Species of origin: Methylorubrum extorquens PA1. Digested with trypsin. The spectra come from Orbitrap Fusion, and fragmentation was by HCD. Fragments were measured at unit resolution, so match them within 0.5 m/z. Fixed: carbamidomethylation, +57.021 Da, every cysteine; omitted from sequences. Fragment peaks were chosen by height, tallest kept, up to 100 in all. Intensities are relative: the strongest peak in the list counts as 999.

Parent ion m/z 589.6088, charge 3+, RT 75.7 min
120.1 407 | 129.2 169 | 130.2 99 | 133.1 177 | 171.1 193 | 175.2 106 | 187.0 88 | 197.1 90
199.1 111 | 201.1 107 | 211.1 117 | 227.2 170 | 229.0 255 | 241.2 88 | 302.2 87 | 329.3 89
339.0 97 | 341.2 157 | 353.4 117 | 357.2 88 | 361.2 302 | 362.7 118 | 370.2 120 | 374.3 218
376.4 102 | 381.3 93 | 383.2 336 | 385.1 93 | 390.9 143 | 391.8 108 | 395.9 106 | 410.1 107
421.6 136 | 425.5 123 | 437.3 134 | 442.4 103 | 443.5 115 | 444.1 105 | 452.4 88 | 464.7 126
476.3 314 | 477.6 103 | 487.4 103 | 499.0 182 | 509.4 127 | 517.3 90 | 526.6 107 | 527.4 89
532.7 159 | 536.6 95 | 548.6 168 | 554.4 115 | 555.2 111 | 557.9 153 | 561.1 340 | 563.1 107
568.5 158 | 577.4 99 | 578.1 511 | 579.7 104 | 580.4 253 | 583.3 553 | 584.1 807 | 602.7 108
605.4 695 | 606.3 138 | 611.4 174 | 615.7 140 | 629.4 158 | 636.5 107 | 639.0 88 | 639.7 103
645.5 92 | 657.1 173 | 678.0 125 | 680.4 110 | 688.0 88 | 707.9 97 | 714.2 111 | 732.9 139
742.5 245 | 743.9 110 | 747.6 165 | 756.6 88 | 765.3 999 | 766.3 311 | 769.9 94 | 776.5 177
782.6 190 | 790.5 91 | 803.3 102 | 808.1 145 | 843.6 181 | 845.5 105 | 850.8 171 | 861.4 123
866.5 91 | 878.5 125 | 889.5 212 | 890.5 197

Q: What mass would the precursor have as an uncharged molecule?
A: From (m/z − 1.00728) × 3 we get 1765.805 Da.

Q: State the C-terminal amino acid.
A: Arginine, symbol R.

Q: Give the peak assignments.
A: 120.1 immonium F | 175.2 y1 | 211.1 b2 | 361.2 y3 | 383.2 y6++ | 476.3 y4 | 578.1 y9++ | 605.4 y5 | 747.6 b13++ | 765.3 y6 | 766.3 y6 13C | 878.5 y7 | 889.5 b8

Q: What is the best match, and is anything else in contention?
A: IPVMDGEFLCEDSVR
Estimated confidence: 99%

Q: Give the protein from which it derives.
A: Formylmethanofuran--tetrahydromethanopterin formyltransferase (ffsA, A0ABF7PFI7), residues 149 to 163.